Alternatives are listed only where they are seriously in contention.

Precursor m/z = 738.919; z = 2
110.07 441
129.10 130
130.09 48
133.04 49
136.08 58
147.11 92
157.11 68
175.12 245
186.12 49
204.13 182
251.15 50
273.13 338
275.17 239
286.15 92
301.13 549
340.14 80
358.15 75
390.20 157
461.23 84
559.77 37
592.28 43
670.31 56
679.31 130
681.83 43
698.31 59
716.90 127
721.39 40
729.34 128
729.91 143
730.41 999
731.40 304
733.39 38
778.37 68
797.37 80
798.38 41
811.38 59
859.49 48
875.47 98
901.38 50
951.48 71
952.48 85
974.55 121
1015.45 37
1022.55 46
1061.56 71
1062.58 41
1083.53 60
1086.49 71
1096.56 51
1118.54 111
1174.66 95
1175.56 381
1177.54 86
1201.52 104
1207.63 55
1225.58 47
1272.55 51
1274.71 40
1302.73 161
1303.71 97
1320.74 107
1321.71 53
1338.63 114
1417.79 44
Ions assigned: 730.41 -> precursor-NH3 2+, 175.12 -> y1, 1302.73 -> b12, 729.91 -> precursor-H2O 2+, 974.55 -> b9, 1320.74 -> y12, 875.47 -> b8, 1303.71 -> y12-NH3, 1174.66 -> b11, 286.15 -> y2-NH3, 1061.56 -> b10, 157.11 -> y1-H2O, 136.08 -> Y immonium, 1207.63 -> y11, 859.49 -> y8, 1022.55 -> y9
Peptide call: RLNAYTGVVSLQR, probability 99%
Calculated mass: 1475.8209 Da; Organism: Mus musculus; Precursor neutral mass: 1475.823 Da; Order taken from the database: N3-A4, T6-V8

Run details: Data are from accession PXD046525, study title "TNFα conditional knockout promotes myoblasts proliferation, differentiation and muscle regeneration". Species of origin: Mus musculus. Peptides were produced with trypsin as the protease. Instrument: Orbitrap Exploris 480; fragmentation: HCD.